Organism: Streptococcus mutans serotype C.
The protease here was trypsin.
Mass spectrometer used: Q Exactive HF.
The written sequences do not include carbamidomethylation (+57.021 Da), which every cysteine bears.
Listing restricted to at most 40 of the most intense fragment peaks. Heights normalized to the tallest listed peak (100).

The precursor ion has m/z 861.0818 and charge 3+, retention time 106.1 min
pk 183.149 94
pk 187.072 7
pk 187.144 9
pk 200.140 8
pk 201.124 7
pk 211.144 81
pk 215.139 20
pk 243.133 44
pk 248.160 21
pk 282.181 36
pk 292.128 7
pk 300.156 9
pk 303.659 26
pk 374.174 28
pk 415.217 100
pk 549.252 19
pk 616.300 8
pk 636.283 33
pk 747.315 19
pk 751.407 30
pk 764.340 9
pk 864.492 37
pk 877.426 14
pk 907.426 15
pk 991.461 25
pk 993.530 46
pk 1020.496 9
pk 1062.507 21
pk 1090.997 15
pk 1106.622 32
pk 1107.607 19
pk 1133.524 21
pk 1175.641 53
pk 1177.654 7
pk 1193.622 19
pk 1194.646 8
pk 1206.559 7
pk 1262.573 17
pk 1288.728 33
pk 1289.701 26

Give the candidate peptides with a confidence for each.
- IEMLEYQIGEIEAANLQSGEDTK 0.99

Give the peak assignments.
248.160 is y2, 549.252 is y5, 636.283 is y6, 764.340 is y7, 877.426 is y8, 991.461 is y9, 1062.507 is y10, 1133.524 is y11, 1262.573 is y12, 243.133 is b2, 374.174 is b3, 616.300 is b5, 907.426 is b7, 1020.496 is b8, 1206.559 is b10, 747.315 is y7-NH3, 215.139 is a2, 300.156 is IGE internal
Probable co-eluting peptide: TLHTANLIEISIPIAD [z=2] - 415.217 is y4, 751.407 is b7, 864.492 is b8, 993.530 is b9, 1106.622 is b10